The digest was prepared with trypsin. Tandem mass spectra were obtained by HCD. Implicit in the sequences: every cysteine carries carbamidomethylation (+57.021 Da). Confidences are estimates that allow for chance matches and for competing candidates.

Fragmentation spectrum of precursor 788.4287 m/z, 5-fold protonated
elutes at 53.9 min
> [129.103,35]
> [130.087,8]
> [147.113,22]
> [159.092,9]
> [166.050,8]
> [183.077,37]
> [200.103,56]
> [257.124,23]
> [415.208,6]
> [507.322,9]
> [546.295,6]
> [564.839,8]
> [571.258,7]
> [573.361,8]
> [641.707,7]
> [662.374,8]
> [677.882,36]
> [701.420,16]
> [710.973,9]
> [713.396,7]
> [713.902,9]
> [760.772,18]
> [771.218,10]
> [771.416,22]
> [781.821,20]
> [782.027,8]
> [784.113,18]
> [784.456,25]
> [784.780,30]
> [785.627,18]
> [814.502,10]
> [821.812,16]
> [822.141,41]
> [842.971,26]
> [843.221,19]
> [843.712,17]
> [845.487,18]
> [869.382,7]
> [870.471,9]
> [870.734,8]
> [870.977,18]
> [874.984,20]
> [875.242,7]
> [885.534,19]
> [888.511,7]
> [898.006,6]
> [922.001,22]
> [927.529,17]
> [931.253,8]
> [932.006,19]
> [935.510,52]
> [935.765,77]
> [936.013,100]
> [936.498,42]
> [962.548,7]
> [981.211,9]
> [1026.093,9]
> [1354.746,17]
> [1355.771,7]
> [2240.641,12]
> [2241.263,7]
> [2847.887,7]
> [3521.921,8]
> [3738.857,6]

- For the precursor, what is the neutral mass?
  It comes to 3937.107 Da, via (m/z − 1.00728) × 5.

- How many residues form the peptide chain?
  Length: 36 residues.

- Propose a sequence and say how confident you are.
  AQGWQGLKEYDQALADLKKAQGIAPEDKAIQAELLK
Probability: 0.99

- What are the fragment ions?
  y1: 147.113
y5: 573.361
y6: 701.420
y7: 814.502
y8: 885.534
y9++: 507.322
y10++: 564.839
y12: 1354.746
y12++: 677.882
y13++: 713.396
y17++: 898.006
y18+++: 641.707
y19++: 1026.093
y22+++: 784.113
y23+++: 821.812
y24+++: 845.487
b2: 200.103
b3: 257.124
b5: 571.258
y1-H2O: 129.103
y1-NH3: 130.087
b2-NH3: 183.077
W immonium: 159.092
y13++ M+1: 713.902
y23+++ M+1: 822.141

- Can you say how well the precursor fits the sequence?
  Calculated m/z: 788.4263; error: +3.1 ppm.

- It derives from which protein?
  Peptidyl-prolyl cis-trans isomerase D (PPID, Q08752), residues 314 to 349.